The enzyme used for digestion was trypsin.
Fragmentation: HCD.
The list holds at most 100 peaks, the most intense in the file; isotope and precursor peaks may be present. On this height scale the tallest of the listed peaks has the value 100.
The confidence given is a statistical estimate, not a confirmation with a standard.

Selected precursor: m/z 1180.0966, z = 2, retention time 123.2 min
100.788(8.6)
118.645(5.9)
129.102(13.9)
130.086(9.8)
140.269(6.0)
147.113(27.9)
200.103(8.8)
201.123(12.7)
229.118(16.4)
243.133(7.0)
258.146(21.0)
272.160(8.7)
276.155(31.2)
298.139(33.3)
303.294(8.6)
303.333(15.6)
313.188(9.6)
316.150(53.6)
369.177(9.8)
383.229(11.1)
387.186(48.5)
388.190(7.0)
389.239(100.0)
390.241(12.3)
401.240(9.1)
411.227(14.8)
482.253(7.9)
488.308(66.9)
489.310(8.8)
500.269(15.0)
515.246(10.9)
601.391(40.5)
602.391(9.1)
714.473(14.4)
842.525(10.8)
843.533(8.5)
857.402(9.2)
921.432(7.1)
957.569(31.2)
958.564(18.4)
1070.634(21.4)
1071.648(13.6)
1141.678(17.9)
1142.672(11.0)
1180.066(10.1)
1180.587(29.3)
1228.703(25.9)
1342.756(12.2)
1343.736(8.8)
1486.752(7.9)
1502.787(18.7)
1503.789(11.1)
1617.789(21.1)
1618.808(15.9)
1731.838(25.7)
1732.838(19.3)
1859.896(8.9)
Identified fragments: 129.102 y(1)-H2O, 130.086 y(1)-NH3, 147.113 y(1), 200.103 internal AQ, 201.123 a(2), 229.118 b(2), 243.133 internal LE, 258.146 y(2)-H2O, 272.160 internal SLA, 276.155 y(2), 298.139 b(3)-H2O, 313.188 internal LAQ, 316.150 b(3), 387.186 internal DSLA, 388.190 internal DSLA isotope, 389.239 y(3), 390.241 y(3) isotope, 411.227 b(4)-H2O, 482.253 b(5)-H2O, 488.308 y(4), 489.310 y(4) isotope, 500.269 b(5), 601.391 y(5), 602.391 y(5) isotope, 714.473 y(6), 842.525 y(7), 843.533 y(7) isotope, 857.402 b(8), 957.569 y(8), 958.564 y(8) isotope, 1070.634 y(9), 1141.678 y(10), 1142.672 y(10) isotope, 1228.703 y(11), 1342.756 y(12), 1502.787 y(13), 1503.789 y(13) isotope, 1617.789 y(14), 1731.838 y(15), 1732.838 y(15) isotope, 1859.896 y(16)
Plausible peptides:
- IDSLAQNDC(cam)NSALDQLLVLEK - 98%
Chemical formula: C99H167N27O37S; Theoretical neutral mass: 2358.1737 Da; Explained intensity: 83%; Backbone bonds with an ion: 18 of 20; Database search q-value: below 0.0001; Precursor neutral mass: 2358.179 Da